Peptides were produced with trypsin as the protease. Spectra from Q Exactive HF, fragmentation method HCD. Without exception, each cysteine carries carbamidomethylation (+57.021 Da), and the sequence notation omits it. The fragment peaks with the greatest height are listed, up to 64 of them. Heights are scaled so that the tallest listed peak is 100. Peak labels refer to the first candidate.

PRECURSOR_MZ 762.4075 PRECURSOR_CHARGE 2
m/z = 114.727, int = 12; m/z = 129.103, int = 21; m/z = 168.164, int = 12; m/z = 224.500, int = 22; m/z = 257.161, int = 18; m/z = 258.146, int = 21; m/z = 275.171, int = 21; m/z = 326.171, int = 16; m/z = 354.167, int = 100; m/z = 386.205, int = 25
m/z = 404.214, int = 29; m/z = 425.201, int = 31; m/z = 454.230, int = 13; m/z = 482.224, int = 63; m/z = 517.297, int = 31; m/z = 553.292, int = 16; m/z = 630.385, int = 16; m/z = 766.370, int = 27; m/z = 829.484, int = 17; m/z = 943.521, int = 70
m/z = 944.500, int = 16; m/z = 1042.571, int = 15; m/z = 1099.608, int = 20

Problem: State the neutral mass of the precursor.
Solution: Multiplying (m/z − 1.00728) by 2 gives a neutral mass of 1522.800 Da.

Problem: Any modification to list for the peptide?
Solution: Yes. To report: cyclisation to pyroglutamate on the N-terminus.

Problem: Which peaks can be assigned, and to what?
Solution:
y2 +QK 275.17
y3 +E 404.21
y4 +I 517.30
y5 +L 630.39
y7 +AQ 829.48
y8 +N 943.52
y10 +GV 1099.61
b3 +[Gln->pyro-Glu]-QEL 354.17
b4 +A 425.20
b5 +G 482.22
b8 +VNA 766.37
y1-H2O 129.10
y2-H2O 257.16
y2-NH3 258.15
y3-H2O 386.21
a3 326.17
a5 454.23

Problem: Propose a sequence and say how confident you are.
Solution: [Gln->pyro-Glu]-QELAGVNAQLIEQK (99%)

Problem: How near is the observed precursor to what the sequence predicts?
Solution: A theoretical m/z of 762.4068 puts the error at +0.9 ppm.